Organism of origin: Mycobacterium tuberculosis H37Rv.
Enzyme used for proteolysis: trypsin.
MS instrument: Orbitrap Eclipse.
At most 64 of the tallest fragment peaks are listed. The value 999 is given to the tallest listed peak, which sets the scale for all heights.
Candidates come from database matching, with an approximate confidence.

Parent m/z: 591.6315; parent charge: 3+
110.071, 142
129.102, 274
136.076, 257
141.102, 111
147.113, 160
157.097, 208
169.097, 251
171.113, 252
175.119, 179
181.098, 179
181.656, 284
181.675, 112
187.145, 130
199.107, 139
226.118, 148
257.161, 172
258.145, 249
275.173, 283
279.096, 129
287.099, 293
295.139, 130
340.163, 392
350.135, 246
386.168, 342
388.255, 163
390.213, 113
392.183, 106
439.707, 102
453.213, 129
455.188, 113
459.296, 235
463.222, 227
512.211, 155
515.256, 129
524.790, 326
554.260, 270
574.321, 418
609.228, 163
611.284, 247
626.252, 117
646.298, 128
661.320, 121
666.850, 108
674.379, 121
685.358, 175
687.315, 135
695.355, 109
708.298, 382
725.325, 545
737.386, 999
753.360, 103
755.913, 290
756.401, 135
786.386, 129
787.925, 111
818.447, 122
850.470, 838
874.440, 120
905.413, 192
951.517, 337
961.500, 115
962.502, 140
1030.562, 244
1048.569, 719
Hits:
* VGGGDPAGNPTLYDAIQK (99%)
Modified residues: none
Backbone bonds with an ion: 13 of 17
From protein: Probable transcriptional regulatory protein Rv2603c (Rv2603c, P9WGA5)
Observed mass: 1771.873 Da
Order taken from the database: V1-G2, G3-D5, P6-A7
Identified fragments:
a2	129.10
immonium Y	136.08
internal PA-CO	141.10
y1	147.11
b2	157.10
internal PA	169.10
internal PT-CO	171.11
internal PT-H2O	181.10
internal PT	199.11
internal PAG	226.12
y2-H2O	257.16
y2-NH3	258.15
y2	275.17
internal YD	279.10
internal GGGD	287.10
internal PAGN	340.16
internal YDA	350.14
b5	386.17
y3	388.26
internal LYD	392.18
y4	459.30
internal LYDA	463.22
y9++	524.79
b7	554.26
y5	574.32
b8	611.28
internal PTLYDA	661.32
y13-H2O++	685.36
b9-NH3	708.30
b9	725.33
y6	737.39
y7	850.47
b11-H2O	905.41
y8	951.52
y9-H2O	1030.56
y9	1048.57